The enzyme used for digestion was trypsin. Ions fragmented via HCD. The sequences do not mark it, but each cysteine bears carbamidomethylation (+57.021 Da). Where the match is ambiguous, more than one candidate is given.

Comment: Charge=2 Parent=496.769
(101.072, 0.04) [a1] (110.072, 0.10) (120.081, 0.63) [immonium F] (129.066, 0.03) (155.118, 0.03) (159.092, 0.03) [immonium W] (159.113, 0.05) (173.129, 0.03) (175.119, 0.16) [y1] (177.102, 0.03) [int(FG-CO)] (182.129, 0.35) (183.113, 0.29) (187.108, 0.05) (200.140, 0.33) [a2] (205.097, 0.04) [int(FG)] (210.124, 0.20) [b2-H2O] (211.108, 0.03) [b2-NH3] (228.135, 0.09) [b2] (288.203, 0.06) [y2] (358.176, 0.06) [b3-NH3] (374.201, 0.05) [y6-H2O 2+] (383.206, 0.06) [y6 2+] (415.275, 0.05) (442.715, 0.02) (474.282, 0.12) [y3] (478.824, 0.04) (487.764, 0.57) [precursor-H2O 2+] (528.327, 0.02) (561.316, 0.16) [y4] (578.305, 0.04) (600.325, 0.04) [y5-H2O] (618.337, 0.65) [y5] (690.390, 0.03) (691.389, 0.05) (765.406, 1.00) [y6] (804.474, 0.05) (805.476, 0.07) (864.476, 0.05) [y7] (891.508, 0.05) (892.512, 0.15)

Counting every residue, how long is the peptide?
The peptide has 8 residues.

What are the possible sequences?
QVFGSWIR
Reliability: very strong, 99%